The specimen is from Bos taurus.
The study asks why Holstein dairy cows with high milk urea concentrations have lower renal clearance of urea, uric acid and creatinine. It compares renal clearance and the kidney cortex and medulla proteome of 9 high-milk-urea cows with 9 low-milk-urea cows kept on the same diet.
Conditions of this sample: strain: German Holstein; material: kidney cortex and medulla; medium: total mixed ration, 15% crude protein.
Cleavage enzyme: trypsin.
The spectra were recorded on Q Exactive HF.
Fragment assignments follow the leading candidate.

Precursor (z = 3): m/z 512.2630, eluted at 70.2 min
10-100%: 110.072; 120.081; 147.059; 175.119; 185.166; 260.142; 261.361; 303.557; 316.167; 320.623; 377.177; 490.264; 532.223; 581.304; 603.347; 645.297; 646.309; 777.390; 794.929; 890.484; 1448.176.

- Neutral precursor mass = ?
  Applying (m/z − 1.00728) × 3 yields 1533.767 Da.

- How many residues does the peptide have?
  It has 14 residues.

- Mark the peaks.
  * 490.264 = y(4)+
* 777.390 = y(6)+
* 377.177 = y(3)+
* 603.347 = y(5)+
* 645.297 = b(7)+
* 175.119 = y(1)+
* 532.223 = b(6)+
* 890.484 = y(7)+
* 581.304 = b(7)-CH4SO+

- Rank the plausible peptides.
  M[Oxidation]AGAQGLLC[Propionamide]LLSDR, 99%